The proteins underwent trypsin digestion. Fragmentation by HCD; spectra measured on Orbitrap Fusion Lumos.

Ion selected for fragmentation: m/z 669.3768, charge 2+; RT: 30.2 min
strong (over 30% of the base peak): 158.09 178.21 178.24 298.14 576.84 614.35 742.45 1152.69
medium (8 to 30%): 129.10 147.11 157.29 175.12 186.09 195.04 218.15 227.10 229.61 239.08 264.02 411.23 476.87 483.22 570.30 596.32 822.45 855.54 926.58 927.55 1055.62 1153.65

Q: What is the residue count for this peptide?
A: 13 amino acid residues.

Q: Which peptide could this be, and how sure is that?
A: NAPEAIKPADIAK [99%]

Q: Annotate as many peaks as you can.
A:
m/z 129.10: y1-H2O
m/z 147.11: y1
m/z 158.09: a2
m/z 186.09: b2
m/z 218.15: y2
m/z 227.10: internal PE
m/z 298.14: internal APE
m/z 411.23: b8(2+)
m/z 483.22: b5
m/z 576.84: y11(2+)
m/z 596.32: b12(2+)
m/z 614.35: y6
m/z 742.45: y7
m/z 855.54: y8
m/z 926.58: y9
m/z 1055.62: y10

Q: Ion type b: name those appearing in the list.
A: b2, b5, b8 and b12.